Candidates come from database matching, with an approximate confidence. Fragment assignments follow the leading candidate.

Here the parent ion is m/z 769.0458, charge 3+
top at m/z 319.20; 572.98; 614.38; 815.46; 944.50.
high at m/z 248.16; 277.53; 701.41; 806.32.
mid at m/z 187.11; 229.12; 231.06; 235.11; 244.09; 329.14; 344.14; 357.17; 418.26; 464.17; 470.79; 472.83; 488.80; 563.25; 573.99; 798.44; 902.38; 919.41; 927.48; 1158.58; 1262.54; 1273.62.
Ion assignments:
- 248.16: y2 +TK
- 319.20: y3 +A
- 418.26: y4 +V
- 614.38: y6 +PV
- 701.41: y7 +S
- 815.46: y8 +N
- 944.50: y9 +E
- 1158.58: y11 +DV
- 1273.62: y12 +D
- 235.11: b2 +YA
- 464.17: b4 +ND
- 563.25: b5 +V
- 806.32: b7 +QD
- 919.41: b8 +L
- 1262.54: b11 +LDD
- 798.44: y8-NH3
- 927.48: y9-NH3
- 902.38: b8-NH3
- 229.12: DL internal
- 231.06: DD internal
- 244.09: QD internal
- 329.14: NDV internal
- 344.14: LDD internal
- 357.17: QDL internal
Best candidate: YANDVQDLLDDVENSPVVATK (prob. 99%)
Mods: none | Calculated monoisotopic mass: 2304.1121 Da | Matched intensity: 78% | Bond coverage: 15 of 20 | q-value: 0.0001 | Protein: DNA polymerase alpha catalytic subunit A (POL1, P13382) | Protein positions: 226-246 | Organism: Saccharomyces cerevisiae | Measured neutral mass: 2304.116 Da | Order taken from the database: Y1-A2, N3-D4, Q6-D7, P16-V17, T20-K21

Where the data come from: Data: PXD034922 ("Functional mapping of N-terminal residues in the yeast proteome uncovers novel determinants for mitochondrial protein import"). The biological source of the sample is Saccharomyces cerevisiae. Experimental condition: strain: BY4741; material: cells; genotype: NAT3-protein A tagged; treatment: bait Nat3p (NatB); extract: IgG affinity purification of translating ribosomes (sel-TRAP). Digestion of the proteins employed trypsin. MS2 spectra: HCD, acquired on Q Exactive.